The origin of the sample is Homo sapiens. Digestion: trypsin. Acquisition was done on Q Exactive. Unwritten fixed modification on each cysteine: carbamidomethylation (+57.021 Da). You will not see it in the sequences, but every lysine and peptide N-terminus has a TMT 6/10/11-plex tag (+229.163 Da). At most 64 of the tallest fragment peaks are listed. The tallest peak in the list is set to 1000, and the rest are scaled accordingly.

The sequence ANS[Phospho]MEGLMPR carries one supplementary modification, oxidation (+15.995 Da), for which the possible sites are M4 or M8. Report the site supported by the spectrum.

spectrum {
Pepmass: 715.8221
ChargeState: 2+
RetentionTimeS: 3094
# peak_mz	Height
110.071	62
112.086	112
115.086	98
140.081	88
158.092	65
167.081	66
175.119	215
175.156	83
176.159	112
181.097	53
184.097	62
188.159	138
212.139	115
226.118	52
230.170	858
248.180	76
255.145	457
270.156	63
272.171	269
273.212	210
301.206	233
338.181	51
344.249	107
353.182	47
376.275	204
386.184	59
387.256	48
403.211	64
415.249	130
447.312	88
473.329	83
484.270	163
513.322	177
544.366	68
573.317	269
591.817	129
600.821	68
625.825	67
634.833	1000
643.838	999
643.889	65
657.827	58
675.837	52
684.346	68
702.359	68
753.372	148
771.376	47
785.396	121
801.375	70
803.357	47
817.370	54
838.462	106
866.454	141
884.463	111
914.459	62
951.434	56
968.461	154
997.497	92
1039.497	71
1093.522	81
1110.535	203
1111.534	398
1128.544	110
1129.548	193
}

Checked against y3 at 403.211, y5 at 573.317 and y6 at 702.359: M4 fits, no fit for M8. Position of the modification: M4. Written out: ANS[Phospho]M[Oxidation]EGLMPR.

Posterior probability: 99%
Ion assignments: imm. R-NH3 (112.09) | y1-NH3 (158.09) | y1 (175.12) | tag ion (230.17) | y2-NH3 (255.15) | y2 (272.17) | a1 (273.21) | b1 (301.21) | y3-NH3 (386.18) | a2 (387.26) | y3 (403.21) | b2 (415.25) | b3-H3PO4 (484.27) | y5 (573.32) | y6-H2O (684.35) | y6 (702.36) | y7-CH4SO (785.40) | b6-H3PO4 (817.37)